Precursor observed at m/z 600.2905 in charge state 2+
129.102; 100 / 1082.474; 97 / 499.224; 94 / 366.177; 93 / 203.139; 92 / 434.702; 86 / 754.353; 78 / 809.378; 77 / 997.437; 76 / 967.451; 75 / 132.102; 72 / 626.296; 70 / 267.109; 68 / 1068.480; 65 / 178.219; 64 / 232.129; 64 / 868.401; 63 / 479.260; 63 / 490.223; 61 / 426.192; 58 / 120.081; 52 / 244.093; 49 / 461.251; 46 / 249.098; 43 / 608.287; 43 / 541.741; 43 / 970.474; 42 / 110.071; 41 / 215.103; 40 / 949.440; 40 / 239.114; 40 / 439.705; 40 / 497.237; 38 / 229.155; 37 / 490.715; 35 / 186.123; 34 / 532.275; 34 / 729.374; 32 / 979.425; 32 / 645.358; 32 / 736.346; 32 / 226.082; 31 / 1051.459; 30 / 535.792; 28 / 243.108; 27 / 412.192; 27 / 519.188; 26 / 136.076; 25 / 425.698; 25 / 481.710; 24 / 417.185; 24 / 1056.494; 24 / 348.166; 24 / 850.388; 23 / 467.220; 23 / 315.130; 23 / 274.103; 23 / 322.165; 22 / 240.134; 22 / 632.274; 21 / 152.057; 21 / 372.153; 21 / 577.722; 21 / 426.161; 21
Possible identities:
- EHVIM[Oxidation]QNEAL | 99%
Chemical formula: C50H82N14O18S
Bond coverage: 8 of 9
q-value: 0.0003
Source protein: Rap1 GTPase-GDP dissociation stimulator 1 (RAP1GDS1, P52306)
Protein's organism: Homo sapiens
Assignments: y1 (132.102), y2 (203.139), b2 (267.109), b3 (366.177), b4 (479.260), b5 (626.296), b6 (754.353), b7 (868.401), b7(2+) (434.702), b8 (997.437), b8(2+) (499.224), b9 (1068.480), b2-18 (249.098), b3-18 (348.166), b4-18 (461.251), b5-18 (608.287), b6-18 (736.346), b7-18 (850.388), b7-18(2+) (425.698), b7-17(2+) (426.192), b8-18 (979.425), b8-18(2+) (490.223), b8-17(2+) (490.715), b9-17 (1051.459), a2 (239.114), internal NE-18 (226.082), internal QN (243.108), internal NE (244.093), internal NEA (315.130), internal QNE (372.153), internal M[Oxidation]QNE (519.188), Imm-H (110.071)

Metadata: Source species: Homo sapiens. Keep in mind that nobody digested this sample with a protease before measuring it. Acquired on Orbitrap Fusion Lumos with HCD.